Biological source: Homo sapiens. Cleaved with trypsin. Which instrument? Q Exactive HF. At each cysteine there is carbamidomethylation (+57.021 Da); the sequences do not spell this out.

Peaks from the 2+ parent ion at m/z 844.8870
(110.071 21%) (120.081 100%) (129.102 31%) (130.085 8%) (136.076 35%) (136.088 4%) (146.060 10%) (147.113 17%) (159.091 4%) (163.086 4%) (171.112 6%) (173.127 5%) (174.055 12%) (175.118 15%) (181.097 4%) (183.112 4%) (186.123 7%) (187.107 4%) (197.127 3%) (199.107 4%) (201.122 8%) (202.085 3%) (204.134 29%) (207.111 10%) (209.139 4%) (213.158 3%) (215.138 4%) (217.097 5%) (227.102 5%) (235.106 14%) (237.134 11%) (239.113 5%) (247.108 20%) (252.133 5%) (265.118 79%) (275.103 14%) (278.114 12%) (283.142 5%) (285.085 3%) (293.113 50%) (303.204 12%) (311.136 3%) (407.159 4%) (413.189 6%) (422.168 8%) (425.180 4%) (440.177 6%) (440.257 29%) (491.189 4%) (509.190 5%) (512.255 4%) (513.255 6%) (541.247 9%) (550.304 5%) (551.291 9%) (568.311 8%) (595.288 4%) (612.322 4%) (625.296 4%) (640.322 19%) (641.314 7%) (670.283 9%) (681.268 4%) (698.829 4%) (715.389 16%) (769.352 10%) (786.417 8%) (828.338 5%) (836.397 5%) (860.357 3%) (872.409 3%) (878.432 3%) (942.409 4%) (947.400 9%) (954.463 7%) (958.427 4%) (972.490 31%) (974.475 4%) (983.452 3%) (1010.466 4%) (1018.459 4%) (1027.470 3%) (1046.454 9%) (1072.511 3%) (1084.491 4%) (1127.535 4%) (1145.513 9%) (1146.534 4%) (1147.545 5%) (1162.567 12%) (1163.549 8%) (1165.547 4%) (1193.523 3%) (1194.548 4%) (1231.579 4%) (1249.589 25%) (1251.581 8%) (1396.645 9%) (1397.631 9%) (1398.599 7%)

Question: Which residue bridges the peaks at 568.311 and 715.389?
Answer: They sit 147.078 apart, and that matches phenylalanine (F) (residue mass 147.068).

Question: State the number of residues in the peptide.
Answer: The peptide has 14 residues.

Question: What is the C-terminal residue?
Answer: Lysine, symbol K.

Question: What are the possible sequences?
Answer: EYFSW[Trp->Kynurenin]EGAFQHVGK - highly likely, 90%

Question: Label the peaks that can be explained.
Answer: H immonium 110.071 | F immonium 120.081 | y1-H2O 129.102 | y1-NH3 130.085 | Y immonium 136.076 | y1 147.113 | W immonium 159.091 | y2-H2O 186.123 | y2-NH3 187.107 | y2 204.134 | internal FS-CO 207.111 | internal HV-CO 209.139 | internal FS-H2O 217.097 | internal FS 235.106 | internal HV 237.134 | a2 265.118 | b2-H2O 275.103 | internal SW[Trp->Kynurenin] 278.114 | internal YF-CO 283.142 | b2 293.113 | y3 303.204 | internal YF 311.136 | internal FQH 413.189 | b3-H2O 422.168 | internal FSW[Trp->Kynurenin] 425.180 | b3 440.177 | y4 440.257 | b4-H2O 509.190 | y5-NH3 551.291 | y5 568.311 | y11²⁺ 625.296 | y12²⁺ 698.829 | y6 715.389 | y7 786.417 | y9-H2O 954.463 | y9 972.490 | y10-NH3 1145.513 | y10 1162.567 | y11-H2O 1231.579 | y11 1249.589 | y12 1396.645

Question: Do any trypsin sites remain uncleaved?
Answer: Zero.